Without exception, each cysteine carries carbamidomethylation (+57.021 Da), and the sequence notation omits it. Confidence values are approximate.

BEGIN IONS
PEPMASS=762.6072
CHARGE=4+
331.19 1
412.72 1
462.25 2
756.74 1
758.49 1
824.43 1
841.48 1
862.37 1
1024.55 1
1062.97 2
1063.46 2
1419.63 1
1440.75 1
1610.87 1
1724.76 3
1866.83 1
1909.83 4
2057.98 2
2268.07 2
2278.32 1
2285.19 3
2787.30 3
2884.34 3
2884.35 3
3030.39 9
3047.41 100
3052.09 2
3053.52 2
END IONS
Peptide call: YPIEHGIITNWDDM(ox)EK(hib)IWHHTFY
Assignment confidence: tentative
Precursor neutral mass: 3046.400 Da
Fragment annotation: y12^2 (862.37), y13 (1909.83), y15^2 (1062.97), y21 (2787.30), y22 (2884.34), b8^2 (462.25), b9 (1024.55), parent (3047.41)

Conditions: Organism of origin: Mus musculus. Recorded for this sample: material: kidney. The peptides come from proteins digested with trypsin. Instrument for these spectra: timsTOF Pro. Charge deconvolution was applied to those fragments whose charge was readable.